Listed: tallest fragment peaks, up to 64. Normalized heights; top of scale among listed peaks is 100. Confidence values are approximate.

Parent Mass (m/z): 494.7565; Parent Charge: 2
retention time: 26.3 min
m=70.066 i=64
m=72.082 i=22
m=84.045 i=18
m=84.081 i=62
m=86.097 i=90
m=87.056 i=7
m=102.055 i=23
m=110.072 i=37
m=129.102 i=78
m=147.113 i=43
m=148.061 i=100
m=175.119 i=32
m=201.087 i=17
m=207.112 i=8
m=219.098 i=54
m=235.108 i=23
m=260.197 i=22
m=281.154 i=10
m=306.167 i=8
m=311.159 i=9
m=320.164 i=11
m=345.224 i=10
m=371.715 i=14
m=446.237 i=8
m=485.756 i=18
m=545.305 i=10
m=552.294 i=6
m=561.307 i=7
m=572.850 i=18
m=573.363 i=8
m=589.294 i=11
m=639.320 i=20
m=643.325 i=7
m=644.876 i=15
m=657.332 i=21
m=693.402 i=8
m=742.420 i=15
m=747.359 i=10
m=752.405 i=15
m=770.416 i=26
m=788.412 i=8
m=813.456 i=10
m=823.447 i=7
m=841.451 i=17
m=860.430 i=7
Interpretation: EAVRNSLAE
Confidence: firm
Modifications: none | Monoisotopic mass: 987.4985 Da | From protein: TRIO and F-actin-binding protein (Triobp, Q99KW3) | Organism: Mus musculus | Precursor neutral mass: 987.498 Da | Stretches of unproven order: E1-A2, V3-S6
Peaks accounted for: y1 (148.061), Imm-L/I (86.097), y2 (219.098), b7 (770.416), a1 (102.055), Imm-V (72.082), b6 (657.332), b6-H2O (639.320), precursor-H2O^2 (485.756), Imm-E-H2O (84.045), b8 (841.451), b2 (201.087), b7-H2O (752.405), a7 (742.420), b6-H2O^2 (320.164), a8 (813.456), Imm-N (87.056), b8-H2O (823.447), b5-H2O (552.294)

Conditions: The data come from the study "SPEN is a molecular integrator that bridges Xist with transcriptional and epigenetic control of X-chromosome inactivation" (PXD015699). In terms of species, the sample is from Mus musculus. Proteolysis was carried out with trypsin. Data were collected with HCD fragmentation on Q Exactive HF-X.